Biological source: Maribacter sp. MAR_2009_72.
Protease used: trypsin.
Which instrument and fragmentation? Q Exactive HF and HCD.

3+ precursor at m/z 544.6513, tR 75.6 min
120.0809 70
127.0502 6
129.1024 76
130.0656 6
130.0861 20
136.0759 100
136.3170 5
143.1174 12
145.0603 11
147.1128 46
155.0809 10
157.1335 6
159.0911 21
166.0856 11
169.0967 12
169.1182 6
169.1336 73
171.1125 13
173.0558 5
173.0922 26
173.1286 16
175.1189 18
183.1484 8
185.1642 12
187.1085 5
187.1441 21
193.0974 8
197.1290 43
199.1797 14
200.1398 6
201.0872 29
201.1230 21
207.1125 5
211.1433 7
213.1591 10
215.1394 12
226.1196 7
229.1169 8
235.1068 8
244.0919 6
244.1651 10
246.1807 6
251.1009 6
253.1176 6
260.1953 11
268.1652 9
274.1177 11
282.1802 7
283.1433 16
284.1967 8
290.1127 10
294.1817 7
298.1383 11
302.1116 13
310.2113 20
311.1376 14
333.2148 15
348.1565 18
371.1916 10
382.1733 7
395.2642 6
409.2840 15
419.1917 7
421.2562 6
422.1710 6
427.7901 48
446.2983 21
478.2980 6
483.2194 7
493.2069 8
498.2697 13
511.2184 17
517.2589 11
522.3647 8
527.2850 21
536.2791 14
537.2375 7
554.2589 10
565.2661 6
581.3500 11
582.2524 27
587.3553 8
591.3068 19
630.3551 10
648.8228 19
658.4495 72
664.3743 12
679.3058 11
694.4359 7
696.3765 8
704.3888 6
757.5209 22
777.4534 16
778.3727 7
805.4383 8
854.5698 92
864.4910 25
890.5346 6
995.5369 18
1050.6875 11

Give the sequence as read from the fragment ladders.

Since the precursor at m/z 544.6513 has charge 3+, its neutral mass is 1630.932 Da.

y series, C-terminal end first, starting from the mass of water plus a proton (19.018):
y1 147.1128: +128.0950 = K
y2 246.1807: +99.0679 = V
y3 333.2148: +87.0341 = S
y4 446.2983: +113.0835 = L/I
y6 658.4495: +212.1512 = possibly L/I + V
y7 757.5209: +99.0714 = V
y8 854.5698: +97.0489 = P
y10 1050.6875: +196.1177 = possibly P + V
From the final y ion to the whole peptide (MH+): 581.25 = a gap, not read here

The b series is read from the N-terminus and starts from a proton (1.007):
b2 201.0872: +200.0799 = possibly A + E, or C + P
b3 348.1565: +147.0693 = F
b4 511.2184: +163.0619 = Y
b5 582.2524: +71.0340 = A
b6 679.3058: +97.0534 = P
b7 778.3727: +99.0669 = V

From these steps alone: [200.0799]FYAPVPV[212.1512]LSVK. Mass does not tell L from I, so L stands for either.

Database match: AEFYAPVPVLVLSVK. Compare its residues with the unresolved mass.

AE accounts for the 200.0799 gap (calc. 200.080).
LV accounts for the 212.1512 gap (calc. 212.152).
Peptide mass: 1630.933 Da (calculated).

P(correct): 0.99
Interpreted peaks: 147.1128 = y1, 246.1807 = y2, 333.2148 = y3, 446.2983 = y4, 658.4495 = y6, 757.5209 = y7, 854.5698 = y8, 427.7901 = y8^2+, 1050.6875 = y10, 201.0872 = b2, 348.1565 = b3, 511.2184 = b4, 582.2524 = b5, 679.3058 = b6, 778.3727 = b7, 129.1024 = y1-18, 130.0861 = y1-17, 215.1394 = y4-17^2+, 493.2069 = b4-18, 173.0922 = a2, 554.2589 = a5, 169.0967 = AP internal, 169.1336 = PV-28 internal, 173.1286 = LS-28 internal, 185.1642 = VL-28 internal, 187.1085 = SV internal, 197.1290 = PV internal, 201.1230 = LS internal, 207.1125 = YA-28 internal, 213.1591 = VL internal, 235.1068 = YA internal, 268.1652 = APV internal, 283.1433 = FY-28 internal, 294.1817 = PVP internal, 310.2113 = PVL internal, 311.1376 = FY internal, 382.1733 = FYA internal, 409.2840 = VPVL internal, 522.3647 = PVLVL internal, 120.0809 = imm F, 136.0759 = imm Y
Likely co-fragmented peptide: DGYDWMSLKDFVR (3+, m/z 544.59): 173.0558 = b2, 175.1189 = y1, 421.2562 = y3, 536.2791 = y4, 664.3743 = y5, 864.4910 = y7, 995.5369 = y8